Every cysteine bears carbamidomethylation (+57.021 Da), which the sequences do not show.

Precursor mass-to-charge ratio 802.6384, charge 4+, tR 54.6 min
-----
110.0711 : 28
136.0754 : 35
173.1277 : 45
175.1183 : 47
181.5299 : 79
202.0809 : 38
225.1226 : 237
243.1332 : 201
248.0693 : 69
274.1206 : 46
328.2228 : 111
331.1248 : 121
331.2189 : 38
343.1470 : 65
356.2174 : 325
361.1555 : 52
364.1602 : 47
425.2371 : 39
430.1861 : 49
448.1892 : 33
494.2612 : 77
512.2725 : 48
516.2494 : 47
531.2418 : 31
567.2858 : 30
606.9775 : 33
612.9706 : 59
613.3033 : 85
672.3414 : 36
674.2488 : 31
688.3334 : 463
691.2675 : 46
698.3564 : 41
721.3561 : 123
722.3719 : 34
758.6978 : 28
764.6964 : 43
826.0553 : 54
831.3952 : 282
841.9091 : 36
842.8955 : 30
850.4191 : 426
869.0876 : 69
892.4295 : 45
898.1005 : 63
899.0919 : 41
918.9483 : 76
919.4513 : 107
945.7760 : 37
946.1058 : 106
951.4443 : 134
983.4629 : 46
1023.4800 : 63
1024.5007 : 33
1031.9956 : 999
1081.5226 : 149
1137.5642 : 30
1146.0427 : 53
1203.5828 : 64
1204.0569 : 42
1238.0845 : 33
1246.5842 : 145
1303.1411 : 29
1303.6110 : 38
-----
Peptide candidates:
1. [+42.0106]-SLICSISNEVPEHPCVSPVSNHVYERR - high, 99%
Modified residues: acetylation on the N-terminus
Chemical formula: C136H215N41O45S2
Precursor mass error: +0.2 ppm
Matched intensity: 81%
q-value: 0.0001
Protein: Pre-mRNA-processing factor 19 (PRPF19, Q9UMS4)
Taxon: Homo sapiens
Neutral mass: 3206.524 Da
Annotation: 110.0711 (imm. H), 136.0754 (imm. Y), 175.1183 (y1), 202.0809 (internal SN), 225.1226 (b2-H2O), 243.1332 (b2), 248.0693 (internal CS), 274.1206 (internal IC), 328.2228 (a3), 331.1248 (internal SNE), 331.2189 (y2), 356.2174 (b3), 361.1555 (internal ICS), 364.1602 (internal PEH), 516.2494 (b4), 567.2858 (y14+++), 612.9706 (y15+++), 613.3033 (y15+++ M+1), 672.3414 (y11++), 688.3334 (y17+++), 698.3564 (b6-H2O), 721.3561 (y18+++), 831.3952 (y21+++), 841.9091 (y14-NH3++), 850.4191 (y14++), 869.0876 (y22+++), 898.1005 (y23+++), 918.9483 (y15++), 919.4513 (y15++ M+1), 951.4443 (y24+++), 983.4629 (y16++), 1023.4800 (y17-NH3++), 1031.9956 (y17++), 1081.5226 (y18++), 1146.0427 (y19++), 1238.0845 (y21-NH3++), 1246.5842 (y21++), 1303.1411 (y22++)

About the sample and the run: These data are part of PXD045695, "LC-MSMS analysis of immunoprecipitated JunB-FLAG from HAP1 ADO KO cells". The sample under study is from Homo sapiens. Recorded for this sample: strain: HAP1; material: cells; genotype: ADO knockout, transfected with JUNB-FLAG plasmid; health: chronic myelogenous leukemia derived cell line; treatment: non-targeting control siRNA; dose: 25 nM siRNA; medium: IMDM; extract: JUNB-FLAG immunoprecipitation (Flag-Trap), Arg-C digest. Instrument = Orbitrap Eclipse; fragmentation = HCD.